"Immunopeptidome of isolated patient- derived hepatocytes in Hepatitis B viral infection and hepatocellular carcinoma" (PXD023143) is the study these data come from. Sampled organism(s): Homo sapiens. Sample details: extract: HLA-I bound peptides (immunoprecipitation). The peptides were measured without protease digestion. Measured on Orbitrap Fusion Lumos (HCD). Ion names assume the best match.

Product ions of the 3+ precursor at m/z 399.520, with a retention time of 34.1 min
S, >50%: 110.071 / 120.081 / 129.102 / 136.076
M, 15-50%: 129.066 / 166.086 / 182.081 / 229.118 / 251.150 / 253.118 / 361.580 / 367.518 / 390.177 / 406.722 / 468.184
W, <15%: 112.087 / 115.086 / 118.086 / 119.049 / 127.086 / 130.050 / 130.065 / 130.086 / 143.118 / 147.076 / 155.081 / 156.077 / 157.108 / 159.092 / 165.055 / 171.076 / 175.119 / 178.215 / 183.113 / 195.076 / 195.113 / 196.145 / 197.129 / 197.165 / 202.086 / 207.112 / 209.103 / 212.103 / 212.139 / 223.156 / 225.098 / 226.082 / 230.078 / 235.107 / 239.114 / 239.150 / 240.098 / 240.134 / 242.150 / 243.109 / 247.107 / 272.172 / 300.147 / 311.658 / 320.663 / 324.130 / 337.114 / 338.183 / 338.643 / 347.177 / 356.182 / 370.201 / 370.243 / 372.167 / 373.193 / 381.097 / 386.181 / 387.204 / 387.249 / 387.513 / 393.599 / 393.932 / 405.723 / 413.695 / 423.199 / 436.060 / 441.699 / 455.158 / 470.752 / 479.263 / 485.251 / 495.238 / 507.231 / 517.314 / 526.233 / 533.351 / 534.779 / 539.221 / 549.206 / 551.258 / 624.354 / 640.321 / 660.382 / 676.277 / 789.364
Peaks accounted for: {"y1": 166.086, "y2": 253.118, "y3": 390.177, "y5": 640.321, "y5^2": 320.663, "y6^2": 356.182, "y7^2": 413.695, "y2-H2O": 235.107, "y3-H2O": 372.167, "y4-H2O": 485.251, "y5-H2O^2": 311.658, "y6-H2O^2": 347.177, "y9-NH3^2": 526.233, "b2-H2O": 239.114, "b2-NH3": 240.098, "b4-H2O": 468.184, "b5-H2O": 539.221, "b6-H2O": 676.277, "b6-H2O^2": 338.643, "b7-H2O": 789.364, "b9-H2O^2": 507.231, "int. DAH": 324.130, "int. LHS": 338.183, "imm H": 110.071, "imm F": 120.081}
Shortlist:
* QQNDAHLHSF, 0.99
Modified residues: none | Elemental formula: C51H73N17O17 | Intensity explained: 36% | Cleavages seen: 6 of 9 | Source protein: NF-kappa-B inhibitor zeta (NFKBIZ, Q9BYH8) | Location: 365-374 | Protein's organism: Homo sapiens | Residues whose order the peaks leave open: Q1-N3, H6-L7